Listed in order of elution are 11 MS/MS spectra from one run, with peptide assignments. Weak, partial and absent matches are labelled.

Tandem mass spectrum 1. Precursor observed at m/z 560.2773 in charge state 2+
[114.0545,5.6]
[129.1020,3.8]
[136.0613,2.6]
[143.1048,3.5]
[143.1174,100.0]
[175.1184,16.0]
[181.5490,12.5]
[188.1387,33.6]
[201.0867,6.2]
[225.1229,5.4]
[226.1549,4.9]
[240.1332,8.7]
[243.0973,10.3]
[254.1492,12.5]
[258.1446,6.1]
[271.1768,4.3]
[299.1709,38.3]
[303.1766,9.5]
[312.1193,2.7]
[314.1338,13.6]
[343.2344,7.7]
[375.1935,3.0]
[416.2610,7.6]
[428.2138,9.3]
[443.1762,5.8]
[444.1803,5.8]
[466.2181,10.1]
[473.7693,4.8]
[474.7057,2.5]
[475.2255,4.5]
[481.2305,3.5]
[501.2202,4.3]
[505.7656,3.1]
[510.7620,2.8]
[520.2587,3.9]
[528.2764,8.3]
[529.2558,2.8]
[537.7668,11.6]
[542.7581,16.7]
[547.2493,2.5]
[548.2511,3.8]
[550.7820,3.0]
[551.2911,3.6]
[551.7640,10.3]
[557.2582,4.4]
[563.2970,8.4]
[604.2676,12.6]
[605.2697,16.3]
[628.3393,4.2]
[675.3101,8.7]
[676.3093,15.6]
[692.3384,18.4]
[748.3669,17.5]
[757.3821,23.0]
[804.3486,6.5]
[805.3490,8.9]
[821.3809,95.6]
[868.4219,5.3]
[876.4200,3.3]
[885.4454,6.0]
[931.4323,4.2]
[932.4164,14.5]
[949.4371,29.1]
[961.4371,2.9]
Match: (+57.02)-LQEEM(+15.99)LQR
Confidence: fairly high
Alternative assignments: -
Intensity explained: 59% | Cleavages seen: 7 of 7 | Organism: Mus musculus
Annotated peaks:
mz,ion
175.1184,y1
303.1766,y2
416.2610,y3
563.2970,y4
692.3384,y5
821.3809,y6
949.4371,y7
475.2255,y7++
299.1709,b2
428.2138,b3
557.2582,b4
628.3393,y5-CH4SO
675.3101,y5-NH3
757.3821,y6-CH4SO
804.3486,y6-NH3
885.4454,y7-CH4SO
931.4323,y7-H2O
932.4164,y7-NH3
466.2181,y7-H2O++
143.1174,a1
271.1768,a2
528.2764,p-CH4SO++
551.7640,p-NH3++

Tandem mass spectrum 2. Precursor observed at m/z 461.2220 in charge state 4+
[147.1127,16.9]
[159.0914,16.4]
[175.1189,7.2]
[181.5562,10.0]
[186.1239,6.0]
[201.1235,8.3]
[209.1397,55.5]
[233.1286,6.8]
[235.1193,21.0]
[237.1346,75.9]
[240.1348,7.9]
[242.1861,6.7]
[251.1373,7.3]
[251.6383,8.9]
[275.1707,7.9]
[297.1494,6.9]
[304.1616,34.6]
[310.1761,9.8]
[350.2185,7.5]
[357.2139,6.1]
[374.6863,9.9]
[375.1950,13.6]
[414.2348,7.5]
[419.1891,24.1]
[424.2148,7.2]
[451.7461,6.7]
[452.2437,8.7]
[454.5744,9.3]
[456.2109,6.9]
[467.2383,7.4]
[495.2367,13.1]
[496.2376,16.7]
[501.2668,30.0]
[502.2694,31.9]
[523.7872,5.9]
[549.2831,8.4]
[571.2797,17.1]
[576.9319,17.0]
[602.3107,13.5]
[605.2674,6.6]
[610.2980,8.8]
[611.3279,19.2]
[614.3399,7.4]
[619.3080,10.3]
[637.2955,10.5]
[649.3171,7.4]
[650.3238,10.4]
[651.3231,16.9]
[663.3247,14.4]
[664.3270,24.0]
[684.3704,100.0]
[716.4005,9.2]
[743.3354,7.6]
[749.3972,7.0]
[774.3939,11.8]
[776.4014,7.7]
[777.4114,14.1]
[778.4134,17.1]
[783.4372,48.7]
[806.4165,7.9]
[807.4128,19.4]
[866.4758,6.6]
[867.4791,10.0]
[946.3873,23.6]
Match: IKDPDAAK(+57.02)PEDWDER
Confidence: medium
Alternative assignments: -
Annotated peaks:
mz,ion
175.1189,y1
304.1616,y2
419.1891,y3
605.2674,y4
946.3873,y7
637.2955,y10++
743.3354,y12++
576.9319,y14+++
242.1861,b2
357.2139,b3
619.3080,b11++
610.2980,b11-H2O++
159.0914,W immonium

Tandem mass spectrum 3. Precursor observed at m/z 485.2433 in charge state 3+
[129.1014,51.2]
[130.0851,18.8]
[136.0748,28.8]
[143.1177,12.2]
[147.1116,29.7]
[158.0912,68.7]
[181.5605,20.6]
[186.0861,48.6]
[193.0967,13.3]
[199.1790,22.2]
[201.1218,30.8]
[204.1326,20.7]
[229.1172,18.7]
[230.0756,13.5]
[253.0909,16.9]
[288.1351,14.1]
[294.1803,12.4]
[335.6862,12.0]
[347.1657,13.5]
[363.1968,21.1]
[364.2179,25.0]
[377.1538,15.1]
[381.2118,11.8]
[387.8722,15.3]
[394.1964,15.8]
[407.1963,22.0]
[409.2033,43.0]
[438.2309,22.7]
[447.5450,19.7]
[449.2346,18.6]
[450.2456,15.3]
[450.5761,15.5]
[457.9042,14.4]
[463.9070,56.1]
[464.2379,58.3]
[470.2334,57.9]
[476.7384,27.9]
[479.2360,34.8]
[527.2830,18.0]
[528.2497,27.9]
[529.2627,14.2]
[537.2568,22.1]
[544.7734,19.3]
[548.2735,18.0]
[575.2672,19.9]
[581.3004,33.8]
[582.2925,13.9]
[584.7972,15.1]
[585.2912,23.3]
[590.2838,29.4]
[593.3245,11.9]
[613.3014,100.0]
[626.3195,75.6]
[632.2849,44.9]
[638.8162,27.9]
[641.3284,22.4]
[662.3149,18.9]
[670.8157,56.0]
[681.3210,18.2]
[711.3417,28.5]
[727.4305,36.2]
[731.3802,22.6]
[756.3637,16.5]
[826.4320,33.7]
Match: LDHK(+57.02)FDLM(+15.99)YAK
Confidence: low
Alternative assignments: LDH(+57.02)KFDLM(+15.99)YAK (very low)
Positional isomers that this scan does not fully resolve.
Annotated peaks (best match):
mz,ion
147.1116,y1
381.2118,y3
528.2497,y4
641.3284,y5
756.3637,y6
544.7734,y8++
613.3014,y9++
409.2033,y9+++
670.8157,y10++
447.5450,y10+++
229.1172,b2
407.1963,b6++
537.2568,b8++
129.1014,y1-H2O
130.0851,y1-NH3
581.3004,y9-CH4SO++
638.8162,y10-CH4SO++
201.1218,a2
463.9070,p-CH4SO+++
479.2360,p-H2O+++
136.0748,Y immonium
464.2379,p-CH4SO+++ M+1

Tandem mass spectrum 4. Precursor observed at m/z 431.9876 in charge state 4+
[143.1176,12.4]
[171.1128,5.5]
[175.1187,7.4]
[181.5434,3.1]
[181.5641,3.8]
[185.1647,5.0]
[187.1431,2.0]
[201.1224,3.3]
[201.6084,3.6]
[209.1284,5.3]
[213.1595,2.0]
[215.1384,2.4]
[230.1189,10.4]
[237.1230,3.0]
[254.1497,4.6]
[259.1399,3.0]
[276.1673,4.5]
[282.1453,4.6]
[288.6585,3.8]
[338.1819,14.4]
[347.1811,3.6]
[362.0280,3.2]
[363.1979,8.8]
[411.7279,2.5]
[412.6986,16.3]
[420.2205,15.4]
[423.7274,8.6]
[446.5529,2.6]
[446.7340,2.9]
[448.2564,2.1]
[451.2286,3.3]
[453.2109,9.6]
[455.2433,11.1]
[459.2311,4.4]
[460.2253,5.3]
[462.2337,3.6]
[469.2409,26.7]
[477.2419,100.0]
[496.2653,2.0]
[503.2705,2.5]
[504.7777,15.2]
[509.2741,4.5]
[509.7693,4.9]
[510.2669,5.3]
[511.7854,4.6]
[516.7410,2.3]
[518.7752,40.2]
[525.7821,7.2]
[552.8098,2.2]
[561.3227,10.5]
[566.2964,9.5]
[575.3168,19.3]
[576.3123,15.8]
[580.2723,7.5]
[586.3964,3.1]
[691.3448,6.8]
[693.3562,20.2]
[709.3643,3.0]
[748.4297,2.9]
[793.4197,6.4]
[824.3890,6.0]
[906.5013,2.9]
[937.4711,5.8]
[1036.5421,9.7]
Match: DKSQIHDIVLVGGSTR
Confidence: high
Alternative assignments: -
Intensity explained: 58% | Cleavages seen: 10 of 15 | Organism: Mus musculus | Termini: one end was not made by the enzyme
Annotated peaks:
mz,ion
175.1187,y1
276.1673,y2
363.1979,y3
420.2205,y4
477.2419,y5
576.3123,y6
288.6585,y6++
709.3643,b6
237.1230,b6+++
824.3890,b7
412.6986,b7++
937.4711,b8
469.2409,b8++
1036.5421,b9
518.7752,b9++
575.3168,b10++
259.1399,y2-NH3
201.6084,y4-H2O++
459.2311,y5-H2O
230.1189,y5-H2O++
509.7693,b9-H2O++
510.2669,b9-NH3++
185.1647,internal IV-CO
213.1595,internal IV

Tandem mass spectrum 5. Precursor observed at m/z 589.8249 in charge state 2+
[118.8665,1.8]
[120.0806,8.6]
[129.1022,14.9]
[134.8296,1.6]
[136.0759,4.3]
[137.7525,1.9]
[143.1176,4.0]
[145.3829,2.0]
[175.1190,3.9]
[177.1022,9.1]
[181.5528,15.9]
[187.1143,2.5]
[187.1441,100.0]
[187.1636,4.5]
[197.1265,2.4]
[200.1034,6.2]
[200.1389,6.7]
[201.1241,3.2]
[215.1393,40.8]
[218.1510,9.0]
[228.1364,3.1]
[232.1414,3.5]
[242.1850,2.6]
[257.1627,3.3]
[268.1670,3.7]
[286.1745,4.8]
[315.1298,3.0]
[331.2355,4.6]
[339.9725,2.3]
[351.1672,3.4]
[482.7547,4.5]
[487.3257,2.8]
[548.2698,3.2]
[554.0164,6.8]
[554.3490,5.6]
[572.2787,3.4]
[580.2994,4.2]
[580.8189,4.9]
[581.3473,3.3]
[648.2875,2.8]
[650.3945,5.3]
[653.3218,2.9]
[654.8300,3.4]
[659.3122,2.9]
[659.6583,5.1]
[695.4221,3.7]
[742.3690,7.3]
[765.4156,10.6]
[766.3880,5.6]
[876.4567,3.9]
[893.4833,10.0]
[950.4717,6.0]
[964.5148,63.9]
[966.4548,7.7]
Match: TIAQDYGVLKA
Confidence: high
Alternative assignments: -
Intensity explained: 65% | Cleavages seen: 7 of 10 | Organism: Mus musculus | Termini: one end was not made by the enzyme
Annotated peaks:
mz,ion
218.1510,y2
331.2355,y3
487.3257,y5
650.3945,y6
765.4156,y7
893.4833,y8
964.5148,y9
482.7547,y9++
215.1393,b2
286.1745,b3
200.1389,y2-H2O
201.1241,y2-NH3
876.4567,y8-NH3
197.1265,b2-H2O
268.1670,b3-H2O
187.1441,a2
580.8189,p-H2O++
200.1034,internal AQ
242.1850,internal LK
315.1298,internal AQD
136.0759,Y immonium

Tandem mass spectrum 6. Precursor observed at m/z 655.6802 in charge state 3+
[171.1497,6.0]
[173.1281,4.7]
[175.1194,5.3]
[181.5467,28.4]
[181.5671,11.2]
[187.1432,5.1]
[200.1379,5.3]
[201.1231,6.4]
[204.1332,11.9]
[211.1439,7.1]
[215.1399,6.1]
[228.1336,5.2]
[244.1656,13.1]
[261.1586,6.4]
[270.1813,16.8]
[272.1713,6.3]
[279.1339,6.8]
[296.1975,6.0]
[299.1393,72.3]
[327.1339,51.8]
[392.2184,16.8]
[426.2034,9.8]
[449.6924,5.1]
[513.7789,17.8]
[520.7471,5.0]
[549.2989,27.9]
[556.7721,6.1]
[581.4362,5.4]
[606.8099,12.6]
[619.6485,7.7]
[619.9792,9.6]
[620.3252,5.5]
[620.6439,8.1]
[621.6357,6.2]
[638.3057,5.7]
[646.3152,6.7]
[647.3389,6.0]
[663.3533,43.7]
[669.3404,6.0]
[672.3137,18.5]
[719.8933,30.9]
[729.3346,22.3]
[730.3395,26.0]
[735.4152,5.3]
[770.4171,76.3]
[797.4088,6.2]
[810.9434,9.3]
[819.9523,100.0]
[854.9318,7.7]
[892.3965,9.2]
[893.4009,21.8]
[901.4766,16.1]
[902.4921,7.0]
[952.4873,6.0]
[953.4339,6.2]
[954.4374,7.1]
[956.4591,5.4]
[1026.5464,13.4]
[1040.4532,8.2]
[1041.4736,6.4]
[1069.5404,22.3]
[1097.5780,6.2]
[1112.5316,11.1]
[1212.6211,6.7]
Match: YYVTIIDAPGHRDFIK(+57.02)
Confidence: low
Alternative assignments: YYVTIIDAPGHRD(+57.02)FIK (very low)
Positional isomers that this scan does not fully resolve.
Annotated peaks (best match):
mz,ion
204.1332,y1
735.4152,y5
1026.5464,y8
513.7789,y8++
1097.5780,y9
549.2989,y9++
1212.6211,y10
606.8099,y10++
663.3533,y11++
719.8933,y12++
770.4171,y13++
819.9523,y14++
901.4766,y15++
327.1339,b2
426.2034,b3
810.9434,y14-H2O++
299.1393,a2
173.1281,internal VT-CO
187.1432,internal TI-CO
201.1231,internal VT
215.1399,internal TI
261.1586,internal FI

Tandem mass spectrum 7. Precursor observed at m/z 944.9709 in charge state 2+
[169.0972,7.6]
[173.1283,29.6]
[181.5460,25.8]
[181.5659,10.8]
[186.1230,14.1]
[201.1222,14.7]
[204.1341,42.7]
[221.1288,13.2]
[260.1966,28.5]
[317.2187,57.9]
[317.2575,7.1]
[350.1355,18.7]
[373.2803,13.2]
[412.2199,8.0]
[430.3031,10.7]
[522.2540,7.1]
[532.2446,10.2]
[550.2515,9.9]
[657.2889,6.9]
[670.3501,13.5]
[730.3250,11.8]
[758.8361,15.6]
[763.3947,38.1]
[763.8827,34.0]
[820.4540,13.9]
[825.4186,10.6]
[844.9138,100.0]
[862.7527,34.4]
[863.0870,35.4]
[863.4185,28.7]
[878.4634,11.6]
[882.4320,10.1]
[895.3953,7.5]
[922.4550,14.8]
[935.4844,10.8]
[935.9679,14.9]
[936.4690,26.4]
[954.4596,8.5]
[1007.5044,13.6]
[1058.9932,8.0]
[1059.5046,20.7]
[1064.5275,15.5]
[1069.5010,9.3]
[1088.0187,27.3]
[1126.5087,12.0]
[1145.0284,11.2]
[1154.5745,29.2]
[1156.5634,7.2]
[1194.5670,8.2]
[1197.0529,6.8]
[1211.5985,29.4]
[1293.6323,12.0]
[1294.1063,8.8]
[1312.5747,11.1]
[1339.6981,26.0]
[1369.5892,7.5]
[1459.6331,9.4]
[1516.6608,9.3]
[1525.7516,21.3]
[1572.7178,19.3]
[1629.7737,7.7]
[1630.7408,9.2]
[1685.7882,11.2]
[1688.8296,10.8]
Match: unknown

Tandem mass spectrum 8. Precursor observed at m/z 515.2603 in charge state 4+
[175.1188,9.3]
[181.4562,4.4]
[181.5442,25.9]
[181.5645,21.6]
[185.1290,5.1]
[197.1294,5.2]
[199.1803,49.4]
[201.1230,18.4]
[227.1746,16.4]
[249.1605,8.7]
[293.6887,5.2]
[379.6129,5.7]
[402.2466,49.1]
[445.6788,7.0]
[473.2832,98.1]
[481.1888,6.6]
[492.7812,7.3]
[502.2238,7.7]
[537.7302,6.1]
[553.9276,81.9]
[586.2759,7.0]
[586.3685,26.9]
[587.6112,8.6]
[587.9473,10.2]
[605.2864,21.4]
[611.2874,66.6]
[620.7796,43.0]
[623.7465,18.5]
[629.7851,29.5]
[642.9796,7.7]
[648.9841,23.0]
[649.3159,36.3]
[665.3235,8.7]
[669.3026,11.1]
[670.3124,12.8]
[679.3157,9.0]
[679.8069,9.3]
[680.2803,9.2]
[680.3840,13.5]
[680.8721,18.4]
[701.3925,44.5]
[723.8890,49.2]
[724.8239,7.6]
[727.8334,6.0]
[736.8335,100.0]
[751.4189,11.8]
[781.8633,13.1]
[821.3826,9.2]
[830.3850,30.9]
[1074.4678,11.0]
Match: ILATPPQEDAPSVDIANIR, carrying a calcium ion in place of two protons (+37.947 Da) at an undetermined site
Confidence: fairly high
Alternative assignments: -
Organism: Mus musculus
Annotated peaks:
mz,ion
175.1188,y1
402.2466,y3
473.2832,y4
586.3685,y5
293.6887,y5++
701.3925,y6
492.7812,y9++
669.3026,y12++
781.8633,y14++
830.3850,y15++
227.1746,b2
1074.4678,b10
724.8239,y13-NH3++
821.3826,y15-H2O++
199.1803,a2

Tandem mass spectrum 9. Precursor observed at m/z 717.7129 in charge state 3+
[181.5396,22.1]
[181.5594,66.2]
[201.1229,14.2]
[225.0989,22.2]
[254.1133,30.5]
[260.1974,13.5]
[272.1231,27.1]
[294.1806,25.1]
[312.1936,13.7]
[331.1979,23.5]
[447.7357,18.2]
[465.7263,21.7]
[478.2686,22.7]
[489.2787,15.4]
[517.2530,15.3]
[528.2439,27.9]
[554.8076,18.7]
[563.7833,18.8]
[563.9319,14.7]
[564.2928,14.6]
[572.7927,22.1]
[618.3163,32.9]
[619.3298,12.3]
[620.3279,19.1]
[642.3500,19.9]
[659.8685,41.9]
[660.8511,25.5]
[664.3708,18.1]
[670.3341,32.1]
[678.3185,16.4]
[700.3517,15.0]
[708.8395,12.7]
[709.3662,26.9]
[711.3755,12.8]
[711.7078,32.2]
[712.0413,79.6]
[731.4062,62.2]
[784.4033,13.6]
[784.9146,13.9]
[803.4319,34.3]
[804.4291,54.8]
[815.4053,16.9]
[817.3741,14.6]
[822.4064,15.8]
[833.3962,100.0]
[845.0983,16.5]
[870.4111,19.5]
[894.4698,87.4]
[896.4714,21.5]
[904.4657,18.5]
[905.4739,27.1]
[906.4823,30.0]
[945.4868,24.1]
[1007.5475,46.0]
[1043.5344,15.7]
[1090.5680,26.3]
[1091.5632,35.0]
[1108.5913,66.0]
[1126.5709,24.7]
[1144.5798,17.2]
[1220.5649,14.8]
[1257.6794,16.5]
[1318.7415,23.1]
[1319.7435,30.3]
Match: HSQFIGYPITLYLEK(+57.02)ER
Confidence: low
Alternative assignments: HSQFIGYPITLYLEKE(+57.02)R (very low)
Positional isomers that this scan does not fully resolve.
Annotated peaks (best match):
mz,ion
489.2787,y3
618.3163,y4
731.4062,y5
894.4698,y6
447.7357,y6++
1007.5475,y7
1108.5913,y8
554.8076,y8++
1318.7415,y10
659.8685,y10++
225.0989,b2
670.3341,b6
833.3962,b7
465.7263,b8++
1043.5344,b9
1144.5798,b10
572.7927,b10++
1257.6794,b11
1091.5632,y8-NH3
1126.5709,b10-H2O
563.7833,b10-H2O++
620.3279,b11-H2O++
711.7078,p-H2O+++
712.0413,p-NH3+++
294.1806,internal PIT-H2O
312.1936,internal PIT
1319.7435,y10 M+1

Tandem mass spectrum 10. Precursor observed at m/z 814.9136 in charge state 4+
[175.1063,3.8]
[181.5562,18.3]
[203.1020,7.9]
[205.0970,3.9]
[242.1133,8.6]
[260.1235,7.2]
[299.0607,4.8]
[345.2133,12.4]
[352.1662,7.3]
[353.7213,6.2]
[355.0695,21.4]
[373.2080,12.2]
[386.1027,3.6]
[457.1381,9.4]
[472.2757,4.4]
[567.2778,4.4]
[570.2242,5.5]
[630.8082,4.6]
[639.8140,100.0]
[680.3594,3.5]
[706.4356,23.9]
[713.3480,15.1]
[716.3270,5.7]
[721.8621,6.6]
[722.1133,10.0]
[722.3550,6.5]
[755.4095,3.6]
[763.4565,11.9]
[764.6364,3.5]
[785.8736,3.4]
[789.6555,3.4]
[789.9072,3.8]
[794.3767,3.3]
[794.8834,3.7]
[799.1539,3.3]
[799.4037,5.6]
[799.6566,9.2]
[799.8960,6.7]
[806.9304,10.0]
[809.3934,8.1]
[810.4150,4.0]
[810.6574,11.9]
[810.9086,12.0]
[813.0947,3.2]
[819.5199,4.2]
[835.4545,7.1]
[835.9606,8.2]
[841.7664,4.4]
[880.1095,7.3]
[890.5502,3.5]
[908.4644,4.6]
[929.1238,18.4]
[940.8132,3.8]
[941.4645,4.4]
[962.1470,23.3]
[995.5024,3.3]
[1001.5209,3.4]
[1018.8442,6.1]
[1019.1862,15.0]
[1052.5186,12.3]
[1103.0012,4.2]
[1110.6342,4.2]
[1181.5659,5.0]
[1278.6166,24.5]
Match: none found

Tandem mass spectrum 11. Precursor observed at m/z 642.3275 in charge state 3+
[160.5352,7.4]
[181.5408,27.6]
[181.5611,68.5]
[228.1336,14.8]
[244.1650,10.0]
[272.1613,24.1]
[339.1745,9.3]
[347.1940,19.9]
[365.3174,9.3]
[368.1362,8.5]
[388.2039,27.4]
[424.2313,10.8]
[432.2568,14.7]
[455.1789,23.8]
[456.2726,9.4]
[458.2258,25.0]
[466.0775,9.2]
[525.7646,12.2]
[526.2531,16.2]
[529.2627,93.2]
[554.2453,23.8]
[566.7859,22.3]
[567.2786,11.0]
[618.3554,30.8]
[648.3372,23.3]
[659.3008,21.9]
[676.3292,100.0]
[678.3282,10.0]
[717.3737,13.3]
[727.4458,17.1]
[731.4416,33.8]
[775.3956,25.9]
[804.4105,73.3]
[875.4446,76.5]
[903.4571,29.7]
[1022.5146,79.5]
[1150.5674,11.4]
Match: (+57.02)-ITGEAFVQFASQELAEK
Confidence: medium
Alternative assignments: -
Annotated peaks:
mz,ion
347.1940,y3
717.3737,y6
804.4105,y7
875.4446,y8
1022.5146,y9
1150.5674,y10
272.1613,b2
458.2258,b4
529.2627,b5
676.3292,b6
775.3956,b7
903.4571,b8
566.7859,y10-H2O++
567.2786,y10-NH3++
244.1650,a2
648.3372,a6
228.1336,internal VQ

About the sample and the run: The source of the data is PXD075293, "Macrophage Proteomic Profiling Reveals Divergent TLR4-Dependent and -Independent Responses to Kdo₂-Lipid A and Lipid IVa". Origin (species): Mus musculus. The peptides result from digestion with trypsin. The instrument was LTQ Orbitrap Elite, and the fragmentation method was HCD.